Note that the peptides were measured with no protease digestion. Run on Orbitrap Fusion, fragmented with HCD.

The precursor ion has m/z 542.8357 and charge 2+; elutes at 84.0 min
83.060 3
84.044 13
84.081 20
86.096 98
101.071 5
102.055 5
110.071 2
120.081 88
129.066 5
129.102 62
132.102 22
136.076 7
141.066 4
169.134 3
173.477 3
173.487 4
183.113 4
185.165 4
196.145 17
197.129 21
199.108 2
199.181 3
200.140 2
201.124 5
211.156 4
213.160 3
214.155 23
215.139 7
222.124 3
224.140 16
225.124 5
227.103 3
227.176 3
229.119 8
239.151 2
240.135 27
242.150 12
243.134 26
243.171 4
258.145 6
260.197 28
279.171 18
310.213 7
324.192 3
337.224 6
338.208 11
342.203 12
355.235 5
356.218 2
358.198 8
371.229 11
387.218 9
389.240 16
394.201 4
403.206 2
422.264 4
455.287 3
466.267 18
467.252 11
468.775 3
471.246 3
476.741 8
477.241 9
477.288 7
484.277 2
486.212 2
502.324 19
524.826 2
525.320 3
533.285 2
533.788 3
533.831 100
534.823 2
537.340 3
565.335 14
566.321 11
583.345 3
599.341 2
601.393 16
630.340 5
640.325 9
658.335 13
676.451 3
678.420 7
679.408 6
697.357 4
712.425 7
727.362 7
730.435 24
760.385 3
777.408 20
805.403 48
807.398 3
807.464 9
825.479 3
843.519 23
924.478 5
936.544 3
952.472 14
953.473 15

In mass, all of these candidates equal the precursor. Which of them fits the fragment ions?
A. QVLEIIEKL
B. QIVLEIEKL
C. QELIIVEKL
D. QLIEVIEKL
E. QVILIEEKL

The peptide is QLIEVIEKL (D). Matches among the b and y ions: 7 for A, 10 for B, 7 for C, 14 for D and 5 for E.

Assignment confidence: secure, 99%
Annotated peaks:
y1+ 132.102
y2+ 260.197
y3+ 389.240
y4+ 502.324
y5+ 601.393
y6+ 730.435
y7+ 843.519
y7++ 422.264
b2+ 242.150
b3+ 355.235
b4+ 484.277
b5+ 583.345
b7+ 825.479
b8++ 477.288
y2-NH3+ 243.171
y3-H2O+ 371.229
y6-H2O+ 712.425
b2-H2O+ 224.140
b2-NH3+ 225.124
b3-H2O+ 337.224
b3-NH3+ 338.208
b4-H2O+ 466.267
b4-NH3+ 467.252
b5-H2O+ 565.335
b5-NH3+ 566.321
b6-H2O+ 678.420
b6-NH3+ 679.408
b7-H2O+ 807.464
b8-NH3+ 936.544
b8-NH3++ 468.775
a1+ 101.071
a2+ 214.155
parent-H2O++ 533.831
internal VI-CO 185.165
internal LI-CO 199.181
internal EV-CO 201.124
internal VI 213.160
internal IE-CO 215.139
internal LI 227.176
internal EV 229.119
internal EK-H2O 240.135
internal IE 243.134
internal EK 258.145
internal IEV-H2O 324.192
internal IEV 342.203
internal LIE 356.218
internal LIEV 455.287
internal EVIE 471.246
E-H2O immonium 84.044
K-NH3 immonium 84.081
L/I immonium 86.096
E immonium 102.055
Probably mixed in: RVMPSSFFL, charge 2, m/z 542.29; its peaks: y2+ 279.171, b3+ 387.218, b6+ 658.335, y6+ 697.357, b7+ 805.403, b8+ 952.472